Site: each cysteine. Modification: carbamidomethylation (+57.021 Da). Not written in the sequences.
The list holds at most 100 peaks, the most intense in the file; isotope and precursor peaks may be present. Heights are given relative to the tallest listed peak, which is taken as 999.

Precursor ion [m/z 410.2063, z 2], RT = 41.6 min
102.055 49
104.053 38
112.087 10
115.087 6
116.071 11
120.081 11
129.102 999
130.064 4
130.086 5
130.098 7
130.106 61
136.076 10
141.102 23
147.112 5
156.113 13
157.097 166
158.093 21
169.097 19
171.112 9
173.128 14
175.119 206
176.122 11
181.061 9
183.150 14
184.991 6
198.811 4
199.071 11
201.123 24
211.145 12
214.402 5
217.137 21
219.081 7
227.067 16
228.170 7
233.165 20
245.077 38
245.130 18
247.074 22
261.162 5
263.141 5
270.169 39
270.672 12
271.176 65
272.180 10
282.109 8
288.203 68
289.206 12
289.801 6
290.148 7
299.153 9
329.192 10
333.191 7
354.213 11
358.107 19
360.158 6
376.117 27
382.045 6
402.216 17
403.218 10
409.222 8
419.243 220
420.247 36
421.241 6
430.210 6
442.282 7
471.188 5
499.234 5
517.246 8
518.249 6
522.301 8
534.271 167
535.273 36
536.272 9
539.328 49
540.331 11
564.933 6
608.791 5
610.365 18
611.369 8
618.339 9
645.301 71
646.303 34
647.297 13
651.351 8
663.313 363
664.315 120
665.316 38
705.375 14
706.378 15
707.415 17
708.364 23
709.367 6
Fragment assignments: 175.12 y1 +R, 288.20 y2 +L, 419.24 y3 +M, 534.27 y4 +D, 663.31 y5 +E, 157.10 b2 +GV, 158.09 y1-NH3, 271.18 y2-NH3, 402.22 y3-NH3, 517.25 y4-NH3, 129.10 a2, 217.14 int ML-CO, 219.08 int DM-CO, 227.07 int ED-H2O, 245.08 int ED, 245.13 int ML, 247.07 int DM, 358.11 int EDM-H2O, 360.16 int DML, 376.12 int EDM, 102.06 E immonium, 104.05 M immonium, 112.09 R-NH3 immonium, 176.12 y1 13C, 272.18 y2-NH3 13C, 289.21 y2 13C, 420.25 y3 13C, 535.27 y4 13C, 536.27 y4 13C2, 664.32 y5 13C, 665.32 y5 13C2
Possible identities:
1) GVEDMLR [0.99]
Modifications: none; Molecular formula: C33H58N10O12S; Theoretical neutral mass: 818.3956 Da; Error: +2.9 ppm; Share of listed intensity explained: 78%; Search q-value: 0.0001; Source protein: Parkin-co-regulated gene product (PACRG, B1B601); Location: 179-185; Species: Chlamydomonas reinhardtii

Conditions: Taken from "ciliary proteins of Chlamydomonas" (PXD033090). The sample derives from Chlamydomonas reinhardtii. Conditions of this sample: strain: 21gr (CC-1690, mt+); genotype: wild type; material: cilia. The digesting enzyme was trypsin. Measured on Q Exactive HF (HCD).